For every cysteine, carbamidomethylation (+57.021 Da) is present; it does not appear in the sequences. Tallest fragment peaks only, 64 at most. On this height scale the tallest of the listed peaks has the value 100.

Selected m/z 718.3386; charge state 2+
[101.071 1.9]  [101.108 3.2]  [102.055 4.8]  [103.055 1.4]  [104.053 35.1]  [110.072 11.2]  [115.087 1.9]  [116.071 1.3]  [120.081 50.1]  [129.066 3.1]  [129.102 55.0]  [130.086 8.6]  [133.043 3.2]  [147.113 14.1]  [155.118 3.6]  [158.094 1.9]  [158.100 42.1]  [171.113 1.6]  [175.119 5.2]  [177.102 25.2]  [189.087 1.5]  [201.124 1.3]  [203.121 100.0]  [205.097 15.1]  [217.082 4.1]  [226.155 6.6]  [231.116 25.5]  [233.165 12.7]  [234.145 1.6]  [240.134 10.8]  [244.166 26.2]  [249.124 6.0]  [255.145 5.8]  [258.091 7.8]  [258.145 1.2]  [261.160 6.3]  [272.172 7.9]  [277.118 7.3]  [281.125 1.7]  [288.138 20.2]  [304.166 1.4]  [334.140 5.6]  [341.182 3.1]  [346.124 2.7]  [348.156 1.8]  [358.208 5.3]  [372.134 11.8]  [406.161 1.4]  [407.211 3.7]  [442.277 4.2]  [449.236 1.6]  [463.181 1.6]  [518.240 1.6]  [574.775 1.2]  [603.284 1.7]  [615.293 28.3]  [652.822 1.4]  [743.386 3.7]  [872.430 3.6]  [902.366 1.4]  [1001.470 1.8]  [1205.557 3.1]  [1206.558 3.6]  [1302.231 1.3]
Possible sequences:
1) MVGFEEKPCNPK - 0.99
Modified residues: only the fixed ones; Formula: C62H98N16O19S2; Theoretical neutral mass: 1434.6636 Da; Mass error: -0.6 ppm; Intensity explained: 79%; Cleavages seen: 11 of 11; Protein match: Glucose-1-phosphate adenylyltransferase (glgC, A0AAW4B7B9); Position in protein: 171-182; Species: Vibrio anguillarum; Neutral mass: 1434.663 Da
What each peak is: imm. K 101.108 | imm. E 102.055 | imm. M 104.053 | imm. F 120.081 | y1-18 129.102 | y1-17 130.086 | imm. C(cam) 133.043 | y1 147.113 | int GF-28 177.102 | a2 203.121 | int GF 205.097 | y2-18 226.155 | b2 231.116 | int EK-18 240.134 | y2 244.166 | int FE-28 249.124 | int PC 258.091 | int EK 258.145 | int FE 277.118 | b3 288.138 | int VGF 304.166 | int GFE 334.140 | y3-17 341.182 | y3 358.208 | int PCN 372.134 | int FEE 406.161 | int GFEE 463.181 | y4 518.240 | y9^2 574.775 | y10^2 603.284 | y5 615.293 | y11^2 652.822 | y6 743.386 | y7 872.430 | y8 1001.470 | y10 1205.557 | y10 M+1 1206.558

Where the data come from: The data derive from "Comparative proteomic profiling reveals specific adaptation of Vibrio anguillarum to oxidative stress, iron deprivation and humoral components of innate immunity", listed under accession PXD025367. Biological source: Vibrio anguillarum. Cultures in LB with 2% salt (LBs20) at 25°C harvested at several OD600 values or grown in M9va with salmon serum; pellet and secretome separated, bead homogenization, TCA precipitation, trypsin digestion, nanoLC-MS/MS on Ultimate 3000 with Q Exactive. Proteins were cut into peptides with trypsin. Spectra were acquired by HCD fragmentation; the instrument was Q Exactive.